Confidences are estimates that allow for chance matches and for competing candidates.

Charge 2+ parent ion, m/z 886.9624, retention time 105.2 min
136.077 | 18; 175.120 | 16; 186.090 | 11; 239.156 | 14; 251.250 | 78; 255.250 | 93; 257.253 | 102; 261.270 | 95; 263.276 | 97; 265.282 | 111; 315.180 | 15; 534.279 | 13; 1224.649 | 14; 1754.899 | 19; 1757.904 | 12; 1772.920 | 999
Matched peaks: 175.120 -> y1 +R, 534.279 -> b2 +[TMTpro]-ND, 1772.920 -> prec, 136.077 -> Imm-Y
Assignment: [TMTpro]-NDGVGQISGFYVGR 0.60
Observed mass: 1771.910 Da

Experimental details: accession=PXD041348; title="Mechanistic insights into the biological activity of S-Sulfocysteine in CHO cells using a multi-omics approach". Sampled organism(s): Cricetulus griseus. Experimental condition: run type: fraction series; strain: CHO-K1 GS; material: cells; extract: tryptic peptides, high pH reversed-phase fraction; fraction: fraction 3. Enzyme: trypsin. The peptides were measured on timsTOF Pro.